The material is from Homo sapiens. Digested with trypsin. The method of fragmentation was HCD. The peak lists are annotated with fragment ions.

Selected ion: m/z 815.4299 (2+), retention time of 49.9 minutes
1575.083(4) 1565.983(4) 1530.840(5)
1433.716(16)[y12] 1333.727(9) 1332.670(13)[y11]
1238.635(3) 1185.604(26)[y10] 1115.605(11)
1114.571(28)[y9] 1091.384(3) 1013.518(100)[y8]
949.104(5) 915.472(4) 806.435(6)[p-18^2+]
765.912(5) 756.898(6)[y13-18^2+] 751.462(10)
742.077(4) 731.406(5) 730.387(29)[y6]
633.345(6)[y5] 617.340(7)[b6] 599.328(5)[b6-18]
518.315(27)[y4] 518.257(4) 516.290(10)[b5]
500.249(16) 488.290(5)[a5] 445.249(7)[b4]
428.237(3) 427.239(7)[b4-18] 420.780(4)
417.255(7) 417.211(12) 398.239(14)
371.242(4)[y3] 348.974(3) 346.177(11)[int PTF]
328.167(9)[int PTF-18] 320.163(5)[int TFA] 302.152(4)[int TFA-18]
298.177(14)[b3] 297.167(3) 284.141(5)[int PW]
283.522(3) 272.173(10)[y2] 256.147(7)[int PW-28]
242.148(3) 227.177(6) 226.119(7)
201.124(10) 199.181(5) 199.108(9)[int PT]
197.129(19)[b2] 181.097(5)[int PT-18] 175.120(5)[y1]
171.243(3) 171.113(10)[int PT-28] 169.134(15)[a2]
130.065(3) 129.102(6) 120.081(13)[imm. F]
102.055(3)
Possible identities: {"VPTFATPWPDFVPR": "secure, 99%"}
Modified residues: none; Elemental formula: C80H112N18O19; Mass error: +6.2 ppm; Matched intensity: 70%; From protein: Thyroglobulin (TG, P01266); Protein's organism: Homo sapiens; Precursor neutral mass: 1628.845 Da; Order not fixed by the main ion series: V1-P2, P7-W8